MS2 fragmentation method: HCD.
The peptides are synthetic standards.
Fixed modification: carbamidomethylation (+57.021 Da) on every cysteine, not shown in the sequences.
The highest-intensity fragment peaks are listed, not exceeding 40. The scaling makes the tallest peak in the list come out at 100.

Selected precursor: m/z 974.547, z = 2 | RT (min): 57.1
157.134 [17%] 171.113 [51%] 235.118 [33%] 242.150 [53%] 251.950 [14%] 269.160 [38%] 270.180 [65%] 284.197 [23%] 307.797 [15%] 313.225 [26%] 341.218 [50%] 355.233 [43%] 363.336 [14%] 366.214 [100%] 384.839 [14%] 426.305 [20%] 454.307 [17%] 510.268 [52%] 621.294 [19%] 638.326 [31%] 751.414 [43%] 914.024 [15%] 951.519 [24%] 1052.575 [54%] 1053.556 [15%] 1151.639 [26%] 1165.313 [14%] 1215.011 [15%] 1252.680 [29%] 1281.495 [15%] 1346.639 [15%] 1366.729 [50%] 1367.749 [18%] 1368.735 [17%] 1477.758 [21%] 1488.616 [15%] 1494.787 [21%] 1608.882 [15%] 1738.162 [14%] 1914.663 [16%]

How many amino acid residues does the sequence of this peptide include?
Number of residues: 19.

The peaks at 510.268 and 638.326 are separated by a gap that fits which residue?
A difference of 128.058 is observed; it matches glutamine (Q), residue mass 128.059.

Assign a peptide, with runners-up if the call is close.
VAVALQNTVTSLLQGSPHL
Match confidence: secure, 99%
Lower-ranked matches: n/a

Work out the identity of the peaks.
b2+ 171.113
internal PH 235.118
internal LQ 242.150
y2+ 269.160
b3+ 270.180
internal VAL 284.197
a4+ 313.225
b4+ 341.218
internal LLQ 355.233
y3+ 366.214
a5+ 426.305
b5+ 454.307
y5+ 510.268
y6-NH3+ 621.294
y6+ 638.326
y7+ 751.414
y9+ 951.519
y10+ 1052.575
y11+ 1151.639
y12+ 1252.680
y13+ 1366.729
y14-NH3+ 1477.758
y14+ 1494.787

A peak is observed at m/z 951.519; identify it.
The signal at m/z 951.519 is annotated y9+: the last 9 residues (SLLQGSPHL), charge 1+.